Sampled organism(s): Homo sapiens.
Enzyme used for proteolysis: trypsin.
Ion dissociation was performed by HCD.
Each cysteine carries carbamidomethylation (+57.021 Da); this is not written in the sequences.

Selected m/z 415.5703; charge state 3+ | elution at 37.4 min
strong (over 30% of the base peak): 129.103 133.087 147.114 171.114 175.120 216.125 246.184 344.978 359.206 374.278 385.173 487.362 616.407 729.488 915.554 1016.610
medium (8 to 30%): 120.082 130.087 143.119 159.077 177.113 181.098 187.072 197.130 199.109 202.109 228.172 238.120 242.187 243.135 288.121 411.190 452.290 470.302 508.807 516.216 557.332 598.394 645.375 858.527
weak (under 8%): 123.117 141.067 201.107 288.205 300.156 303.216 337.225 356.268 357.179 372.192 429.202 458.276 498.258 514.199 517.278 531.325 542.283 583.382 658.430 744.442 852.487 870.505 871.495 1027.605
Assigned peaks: {"129.103": "y1-H2O", "487.362": "y4", "385.173": "internal PTGE", "616.407": "y5", "374.278": "y3", "915.554": "y8", "1016.610": "y9", "729.488": "y6", "246.184": "y2", "147.114": "y1", "130.087": "y1-NH3", "288.121": "internal TGE", "598.394": "y5-H2O", "228.172": "y2-H2O", "557.332": "y10++", "516.216": "b5", "508.807": "y9++", "470.302": "internal EIKV", "858.527": "y7", "300.156": "internal GEI", "458.276": "y8++", "498.258": "internal PTGEI", "429.202": "internal GEIE", "356.268": "y3-H2O", "201.107": "a2"}
Peptide matches:
1) MPTGEIEIKVK, secure, 99%
PTMs: none; Mass error: +3.6 ppm; Bond coverage: 10 of 10; Source protein: Aspartate--tRNA ligase, mitochondrial (DARS2, Q6PI48); Species: Homo sapiens; Precursor neutral mass: 1243.689 Da